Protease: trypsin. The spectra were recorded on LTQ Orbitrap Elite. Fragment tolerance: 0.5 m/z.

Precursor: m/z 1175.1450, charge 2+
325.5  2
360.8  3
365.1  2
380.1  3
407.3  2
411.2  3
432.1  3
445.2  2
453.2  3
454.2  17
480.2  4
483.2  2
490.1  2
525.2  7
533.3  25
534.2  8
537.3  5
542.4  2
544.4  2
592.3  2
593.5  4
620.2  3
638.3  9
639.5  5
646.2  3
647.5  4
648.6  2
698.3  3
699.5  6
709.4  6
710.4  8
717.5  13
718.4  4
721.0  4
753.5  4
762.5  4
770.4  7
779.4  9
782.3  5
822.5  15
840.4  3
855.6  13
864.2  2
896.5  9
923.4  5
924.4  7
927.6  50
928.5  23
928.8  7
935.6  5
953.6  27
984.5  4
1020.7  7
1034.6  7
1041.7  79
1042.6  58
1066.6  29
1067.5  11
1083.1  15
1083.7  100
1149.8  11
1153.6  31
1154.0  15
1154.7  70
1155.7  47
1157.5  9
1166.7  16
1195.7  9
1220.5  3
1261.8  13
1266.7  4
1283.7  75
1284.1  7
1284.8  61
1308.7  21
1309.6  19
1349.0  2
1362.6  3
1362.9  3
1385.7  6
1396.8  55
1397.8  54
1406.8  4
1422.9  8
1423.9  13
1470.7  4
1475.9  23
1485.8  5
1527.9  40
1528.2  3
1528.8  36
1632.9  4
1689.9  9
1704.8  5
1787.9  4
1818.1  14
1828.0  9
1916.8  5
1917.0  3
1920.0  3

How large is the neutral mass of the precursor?
2348.275 Da, which is the difference m/z − 1.00728 multiplied by 2.

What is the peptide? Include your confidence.
LAPQLDALMIEINPLALTAEGR, 99%

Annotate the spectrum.
y4 = 432.1 | y5 +T = 533.3 | y7 +AL = 717.5 | y9 +PL = 927.6 | y10 +N = 1041.7 | y11 +I = 1154.7 | y12 +E = 1283.7 | y13 +I = 1396.8 | y14 +M = 1527.9 | y19^2 = 1034.6 | y20^2 +P = 1083.1 | b6 = 638.3 | b7 +A = 709.4 | b8 +L = 822.5 | b9 +M = 953.6 | b10 +I = 1066.6 | b11 +E = 1195.7 | b12 +I = 1308.7 | b13 +N = 1422.9 | b15 +PL = 1632.9 | y12-NH3 = 1266.7 | b9-H2O = 935.6 | y5 M+1 = 534.2 | b6 M+1 = 639.5 | y7 M+1 = 718.4 | y9 M+1 = 928.5 | y10 M+1 = 1042.6 | b10 M+1 = 1067.5 | y11 M+1 = 1155.7 | b12 M+1 = 1309.6 | y13 M+1 = 1397.8

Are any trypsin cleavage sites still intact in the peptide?
No missed cleavages.

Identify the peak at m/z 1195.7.
The annotation at m/z 1195.7 is b11, which stands for the first 11 residues (LAPQLDALMIE), charge 1+.

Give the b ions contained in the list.
b6, b7, b8, b9, b10, b11, b12, b13 and b15.

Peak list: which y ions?
y4, y5, y7, y9, y10, y11, y12, y13, y14, y19 and y20.